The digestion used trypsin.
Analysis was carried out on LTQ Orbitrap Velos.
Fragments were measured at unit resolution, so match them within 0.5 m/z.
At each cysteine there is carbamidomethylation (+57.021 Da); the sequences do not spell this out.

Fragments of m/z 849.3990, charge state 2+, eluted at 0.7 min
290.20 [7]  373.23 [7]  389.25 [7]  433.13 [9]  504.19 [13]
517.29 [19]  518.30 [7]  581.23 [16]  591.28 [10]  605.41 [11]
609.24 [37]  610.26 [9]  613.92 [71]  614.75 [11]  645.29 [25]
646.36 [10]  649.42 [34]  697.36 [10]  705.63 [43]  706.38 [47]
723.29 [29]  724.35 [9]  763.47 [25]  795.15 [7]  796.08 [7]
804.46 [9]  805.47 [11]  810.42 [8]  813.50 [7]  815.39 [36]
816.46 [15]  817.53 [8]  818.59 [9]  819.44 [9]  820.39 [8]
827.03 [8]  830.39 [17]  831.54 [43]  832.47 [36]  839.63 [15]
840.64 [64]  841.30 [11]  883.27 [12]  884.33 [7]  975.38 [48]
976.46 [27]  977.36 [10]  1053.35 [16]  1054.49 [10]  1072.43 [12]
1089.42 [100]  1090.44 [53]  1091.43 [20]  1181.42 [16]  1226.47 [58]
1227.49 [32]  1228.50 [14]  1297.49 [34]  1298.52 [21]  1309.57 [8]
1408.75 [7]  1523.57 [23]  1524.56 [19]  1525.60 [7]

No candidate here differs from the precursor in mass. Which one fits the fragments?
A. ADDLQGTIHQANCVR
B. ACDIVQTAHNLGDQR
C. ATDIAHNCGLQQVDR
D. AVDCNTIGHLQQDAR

Candidate C. Matched b and y fragment ions: 3 for A, 3 for B, 24 for C and 5 for D.

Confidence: confident
Peak assignments: 1089.42 -> y9; 613.92 -> y10(2+); 840.64 -> precursor-H2O(2+); 1226.47 -> y10; 1090.44 -> y9 13C; 975.38 -> y8; 705.63 -> y12(2+); 609.24 -> b6; 815.39 -> y7; 649.42 -> y11(2+); 1297.49 -> y11; 1227.49 -> y10 13C; 723.29 -> b7; 976.46 -> y8 13C; 763.47 -> y13(2+); 645.29 -> y5; 1523.57 -> b14; 1298.52 -> y11 13C; 1524.56 -> b14 13C; 517.29 -> y4; 1181.42 -> b11; 1053.35 -> b10; 581.23 -> a6; 816.46 -> y7 13C; 1072.43 -> y9-NH3; 883.27 -> b8; 841.30 -> precursor-NH3(2+); 1054.49 -> b10 13C; 591.28 -> b6-H2O or b11(2+); 646.36 -> y5 13C; 610.26 -> b6 13C; 724.35 -> b7 13C; 1309.57 -> b12; 373.23 -> a4; 1408.75 -> b13; 518.30 -> y4 13C; 290.20 -> y2; 389.25 -> y3; 884.33 -> b8 13C